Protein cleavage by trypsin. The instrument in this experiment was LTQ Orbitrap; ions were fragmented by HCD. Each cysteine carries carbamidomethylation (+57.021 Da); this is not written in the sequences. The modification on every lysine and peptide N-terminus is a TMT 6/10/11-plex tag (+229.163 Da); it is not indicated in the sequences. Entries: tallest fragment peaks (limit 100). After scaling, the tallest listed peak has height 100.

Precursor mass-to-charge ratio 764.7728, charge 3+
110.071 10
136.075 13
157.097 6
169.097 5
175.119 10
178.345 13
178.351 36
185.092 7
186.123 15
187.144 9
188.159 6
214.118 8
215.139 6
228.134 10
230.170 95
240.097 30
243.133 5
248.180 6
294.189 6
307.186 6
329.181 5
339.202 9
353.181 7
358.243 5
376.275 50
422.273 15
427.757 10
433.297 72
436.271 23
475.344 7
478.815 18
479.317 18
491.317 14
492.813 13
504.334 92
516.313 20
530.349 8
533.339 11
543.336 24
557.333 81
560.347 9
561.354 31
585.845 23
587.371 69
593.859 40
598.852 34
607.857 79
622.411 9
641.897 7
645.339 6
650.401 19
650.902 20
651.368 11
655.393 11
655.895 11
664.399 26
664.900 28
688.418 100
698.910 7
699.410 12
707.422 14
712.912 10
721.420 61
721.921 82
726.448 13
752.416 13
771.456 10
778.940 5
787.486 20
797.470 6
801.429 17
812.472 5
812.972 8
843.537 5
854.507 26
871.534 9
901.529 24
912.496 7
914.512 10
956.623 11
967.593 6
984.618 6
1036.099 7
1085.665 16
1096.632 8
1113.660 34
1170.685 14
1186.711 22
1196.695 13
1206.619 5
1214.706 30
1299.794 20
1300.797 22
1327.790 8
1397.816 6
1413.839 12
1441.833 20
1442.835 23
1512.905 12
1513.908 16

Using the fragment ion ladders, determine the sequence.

The precursor appears at m/z 764.7728 with charge 3+; its neutral mass is 2291.297 Da.

For the y series, read from the C-terminus and start from water plus a proton (19.018):
y1 376.275: +357.257 = K(+229.16)
y2 433.297: +57.022 = G
y3 504.334: +71.037 = A
y4 651.368: +147.034 = M(+15.99)
y5 752.416: +101.048 = T
Last y -> MH+ (whole peptide): 1539.89 = unidentified residues

b series from the N-terminal end, starting value H+ (1.007):
b2 533.339: +532.332 = possibly F + R, after taking off the terminal +229.16
b? 871.534: +338.195 = unidentified residues
b? 984.618: +113.084 = L/I
b? 1113.660: +129.042 = E
b? 1214.706: +101.046 = T
b? 1327.790: +113.084 = L/I
b? 1441.833: +114.043 = N

Given the precursor mass, the b ion at 1441.833 and the y ion at 752.416 break bonds that are 99.06 apart: V

What the steps support is [gap 532.332][gap 338.195]LETLNVTM[Oxidation]AGK; they leave the rest open. Read L as L or I.

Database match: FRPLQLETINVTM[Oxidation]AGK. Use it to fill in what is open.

- [TMT6plex]-FR: calculated 532.332, observed 532.332
- PLQ: calculated 338.195, observed 338.195
The peptide's calculated mass is 2291.308 Da.

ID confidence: near certain
Assigned peaks: {"186.123": "internal-NV-28", "187.144": "internal-TI-28", "214.118": "internal-NV", "215.139": "internal-TI", "228.134": "internal-IN", "230.170": "tag ion", "243.133": "internal-LE", "307.186": "b3-17(2+)", "329.181": "internal-TIN", "339.202": "internal-PLQ", "376.275": "y1", "427.757": "b5-17(2+)", "433.297": "y2", "436.271": "b5(2+)", "492.813": "b6(2+)", "504.334": "y3", "516.313": "b2-17", "533.339": "b2", "557.333": "b7(2+)", "587.371": "y4-64", "598.852": "b8-18(2+)", "607.857": "b8(2+)", "651.368": "y4", "655.393": "b9-18(2+)", "655.895": "b9-18(2+) 13C", "664.399": "b9(2+)", "664.900": "b9(2+) 13C", "688.418": "y5-64", "712.912": "b10-17(2+)", "721.420": "b10(2+)", "721.921": "b10(2+) 13C", "726.448": "b4-17", "752.416": "y5", "787.486": "y6-64", "812.472": "b12-18(2+)", "812.972": "b12-17(2+)", "843.537": "a5", "854.507": "b5-17", "871.534": "b5", "901.529": "y7-64", "956.623": "a6", "967.593": "b6-17", "984.618": "b6", "1085.665": "a7", "1096.632": "b7-17", "1113.660": "b7", "1186.711": "a8", "1196.695": "b8-18", "1214.706": "b8", "1299.794": "a9", "1300.797": "a9 13C", "1327.790": "b9", "1413.839": "a10", "1441.833": "b10", "1442.835": "b10 13C"}
Looks chimeric with: AQESVGIYEVTHQFVK (3+, m/z 765.09): y2 475.344, y3 622.411, b4 645.339, b6 801.429, b7 914.512, b9 1206.619